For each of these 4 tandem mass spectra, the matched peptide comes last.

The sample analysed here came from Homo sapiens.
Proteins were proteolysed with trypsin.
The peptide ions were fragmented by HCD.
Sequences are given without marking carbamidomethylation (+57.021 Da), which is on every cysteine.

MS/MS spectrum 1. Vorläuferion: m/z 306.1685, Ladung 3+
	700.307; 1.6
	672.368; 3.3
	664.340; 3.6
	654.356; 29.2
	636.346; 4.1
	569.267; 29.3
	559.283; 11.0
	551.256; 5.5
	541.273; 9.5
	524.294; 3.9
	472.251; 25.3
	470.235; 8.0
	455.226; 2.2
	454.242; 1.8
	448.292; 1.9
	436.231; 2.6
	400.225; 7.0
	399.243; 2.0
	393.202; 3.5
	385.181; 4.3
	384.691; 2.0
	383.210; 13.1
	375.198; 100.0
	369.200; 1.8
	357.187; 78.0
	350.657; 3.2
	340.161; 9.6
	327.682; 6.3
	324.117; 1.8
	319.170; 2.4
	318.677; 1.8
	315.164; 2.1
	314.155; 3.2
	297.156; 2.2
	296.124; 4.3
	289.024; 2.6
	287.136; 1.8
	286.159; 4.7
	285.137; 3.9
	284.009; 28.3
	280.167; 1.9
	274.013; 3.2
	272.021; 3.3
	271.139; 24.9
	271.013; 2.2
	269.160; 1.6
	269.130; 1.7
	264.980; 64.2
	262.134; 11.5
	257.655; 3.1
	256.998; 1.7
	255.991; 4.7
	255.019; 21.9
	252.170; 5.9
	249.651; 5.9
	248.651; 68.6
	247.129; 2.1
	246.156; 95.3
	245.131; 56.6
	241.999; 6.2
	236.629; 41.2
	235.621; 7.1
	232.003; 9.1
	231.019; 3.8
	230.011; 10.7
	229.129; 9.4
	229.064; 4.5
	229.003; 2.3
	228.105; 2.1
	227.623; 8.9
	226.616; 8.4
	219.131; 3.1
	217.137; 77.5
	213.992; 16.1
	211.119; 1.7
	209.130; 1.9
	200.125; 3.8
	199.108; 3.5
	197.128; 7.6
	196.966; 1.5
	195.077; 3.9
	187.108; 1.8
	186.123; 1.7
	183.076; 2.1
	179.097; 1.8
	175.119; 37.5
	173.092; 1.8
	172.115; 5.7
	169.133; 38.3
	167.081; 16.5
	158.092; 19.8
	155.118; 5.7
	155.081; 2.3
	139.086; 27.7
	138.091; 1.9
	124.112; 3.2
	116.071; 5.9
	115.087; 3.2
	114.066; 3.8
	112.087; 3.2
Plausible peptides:
1. IMLSPEAR, high, 99%
Formula: C39H69N11O12S | Protein match: NAD kinase (NADK, O95544) | Location: 368-375 | Stretches of unproven order: I1-M2
Peak assignments:
175.12  y1
246.16  y2
375.20  y3
472.25  y4
236.63  y4^2
559.28  y5
672.37  y6
245.13  b2
158.09  y1-NH3
229.13  y2-NH3
357.19  y3-H2O
179.10  y3-H2O^2
454.24  y4-H2O
455.23  y4-NH3
227.62  y4-H2O^2
541.27  y5-H2O
271.14  y5-H2O^2
654.36  y6-H2O
327.68  y6-H2O^2
393.20  y7-H2O^2
524.29  b5-H2O
217.14  a2
112.09  imm(R-NH3)

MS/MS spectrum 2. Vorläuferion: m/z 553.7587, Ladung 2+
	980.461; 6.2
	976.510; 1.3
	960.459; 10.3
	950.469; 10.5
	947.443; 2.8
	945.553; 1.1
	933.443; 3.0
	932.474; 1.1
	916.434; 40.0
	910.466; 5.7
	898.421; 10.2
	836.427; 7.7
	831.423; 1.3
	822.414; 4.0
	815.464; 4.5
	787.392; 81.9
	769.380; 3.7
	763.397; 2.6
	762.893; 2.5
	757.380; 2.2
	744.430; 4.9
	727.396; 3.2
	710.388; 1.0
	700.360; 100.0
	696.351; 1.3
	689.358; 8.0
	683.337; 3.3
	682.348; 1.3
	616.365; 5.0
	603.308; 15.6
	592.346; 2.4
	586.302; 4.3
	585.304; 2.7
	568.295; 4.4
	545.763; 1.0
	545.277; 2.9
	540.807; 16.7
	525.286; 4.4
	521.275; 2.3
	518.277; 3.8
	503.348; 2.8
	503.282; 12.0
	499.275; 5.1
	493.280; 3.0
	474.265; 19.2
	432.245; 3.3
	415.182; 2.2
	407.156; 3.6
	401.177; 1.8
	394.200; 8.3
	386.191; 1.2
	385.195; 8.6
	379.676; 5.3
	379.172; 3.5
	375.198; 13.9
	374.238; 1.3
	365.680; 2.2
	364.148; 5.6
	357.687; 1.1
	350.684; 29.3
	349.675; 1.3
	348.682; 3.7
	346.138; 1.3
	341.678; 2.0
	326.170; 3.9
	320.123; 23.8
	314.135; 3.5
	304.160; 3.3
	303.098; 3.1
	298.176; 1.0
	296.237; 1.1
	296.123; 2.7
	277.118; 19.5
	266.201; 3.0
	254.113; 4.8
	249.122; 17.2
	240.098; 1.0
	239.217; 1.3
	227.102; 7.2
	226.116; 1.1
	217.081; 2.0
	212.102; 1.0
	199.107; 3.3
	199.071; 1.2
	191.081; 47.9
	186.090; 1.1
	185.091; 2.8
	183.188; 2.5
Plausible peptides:
1. [+43.0058]-FESPEVAER, high, 99%
Formula: C47H71N13O18 | Protein match: Heterogeneous nuclear ribonucleoprotein M (HNRNPM, P52272) | Location: 699-707 | Stretches of unproven order: E8-R9
Peak assignments:
304.16  y2
375.20  y3
474.27  y4
603.31  y5
700.36  y6
350.68  y6^2
787.39  y7
394.20  y7^2
916.43  y8
191.08  b1
320.12  b2
407.16  b3
682.35  y6-H2O
683.34  y6-NH3
341.68  y6-H2O^2
769.38  y7-H2O
385.20  y7-H2O^2
898.42  y8-H2O
185.09  int(SP)
199.07  int(ES-H2O)
199.11  int(PE-CO)
217.08  int(ES)
227.10  int(PE)
296.12  int(ESP-H2O)
314.14  int(ESP)
326.17  int(PEV)

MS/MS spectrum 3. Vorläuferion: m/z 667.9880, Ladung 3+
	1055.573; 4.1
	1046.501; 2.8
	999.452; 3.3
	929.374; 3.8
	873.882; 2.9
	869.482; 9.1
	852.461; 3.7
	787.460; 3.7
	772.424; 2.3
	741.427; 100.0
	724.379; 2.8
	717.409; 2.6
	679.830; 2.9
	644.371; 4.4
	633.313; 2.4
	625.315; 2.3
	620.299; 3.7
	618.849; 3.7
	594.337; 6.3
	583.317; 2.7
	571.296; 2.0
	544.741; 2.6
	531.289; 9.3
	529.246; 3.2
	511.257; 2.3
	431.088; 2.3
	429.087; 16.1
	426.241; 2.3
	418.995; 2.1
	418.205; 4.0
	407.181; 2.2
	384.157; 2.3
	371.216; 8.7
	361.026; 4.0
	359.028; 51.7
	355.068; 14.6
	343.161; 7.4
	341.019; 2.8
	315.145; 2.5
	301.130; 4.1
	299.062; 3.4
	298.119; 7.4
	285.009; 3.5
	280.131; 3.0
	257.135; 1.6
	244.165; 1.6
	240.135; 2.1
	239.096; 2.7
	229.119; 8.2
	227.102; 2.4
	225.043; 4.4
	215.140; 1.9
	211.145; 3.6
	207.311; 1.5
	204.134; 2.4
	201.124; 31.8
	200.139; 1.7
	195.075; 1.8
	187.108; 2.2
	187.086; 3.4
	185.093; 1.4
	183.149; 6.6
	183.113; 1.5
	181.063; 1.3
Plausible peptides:
1. DINWDSSQWQPLIQDR isolated at M+1, fairly high, 90%
Formula: C88H129N25O29 | Protein match: Regulator of nonsense transcripts 1 (UPF1, Q92900) | Location: 221-236 | Stretches of unproven order: D1-I2, D5-W9, Q14-R16
Peak assignments:
418.21  y3
531.29  y4
644.37  y5
741.43  y6
371.22  y6^2
869.48  y7
229.12  b2
343.16  b3
529.25  b4
852.46  y7-NH3
426.24  y7-H2O^2
201.12  a2
183.15  int(PL-CO)
211.15  int(PL)
301.13  int(NW)
315.15  int(QW)

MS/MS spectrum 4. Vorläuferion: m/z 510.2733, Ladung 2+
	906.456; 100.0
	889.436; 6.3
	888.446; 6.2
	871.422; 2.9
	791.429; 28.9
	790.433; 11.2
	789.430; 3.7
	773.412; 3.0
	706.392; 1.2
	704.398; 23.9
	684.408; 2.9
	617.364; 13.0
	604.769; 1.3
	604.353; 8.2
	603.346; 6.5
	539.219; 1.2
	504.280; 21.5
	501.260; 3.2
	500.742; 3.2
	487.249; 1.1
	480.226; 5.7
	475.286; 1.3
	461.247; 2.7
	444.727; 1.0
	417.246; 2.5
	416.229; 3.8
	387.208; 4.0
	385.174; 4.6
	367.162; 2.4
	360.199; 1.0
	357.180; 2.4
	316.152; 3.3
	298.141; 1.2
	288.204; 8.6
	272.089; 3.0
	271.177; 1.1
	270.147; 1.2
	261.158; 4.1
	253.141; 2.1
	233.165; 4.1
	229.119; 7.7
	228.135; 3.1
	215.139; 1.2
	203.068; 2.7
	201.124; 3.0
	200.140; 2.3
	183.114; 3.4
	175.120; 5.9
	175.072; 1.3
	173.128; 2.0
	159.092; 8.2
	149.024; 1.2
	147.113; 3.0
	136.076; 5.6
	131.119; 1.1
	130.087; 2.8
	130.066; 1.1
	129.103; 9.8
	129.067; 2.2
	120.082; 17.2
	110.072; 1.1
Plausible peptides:
1. IN[+0.9840]SSLSELR, high, 99%
Formula: C42H74N12O17 | Protein match: Hairy/enhancer-of-split related with YRPW motif-like protein (HEYL, Q9NQ87) | Location: 59-67 | Stretches of unproven order: none
Peak assignments:
175.12  y1
288.20  y2
417.25  y3
504.28  y4
617.36  y5
704.40  y6
791.43  y7
906.46  y8
229.12  b2
316.15  b3
271.18  y2-NH3
487.25  y4-NH3
773.41  y7-H2O
888.45  y8-H2O
889.44  y8-NH3
444.73  y8-H2O^2
298.14  b3-H2O
385.17  b4-H2O
201.12  a2
175.07  int(SS)
203.07  int(N[+0.9840]S)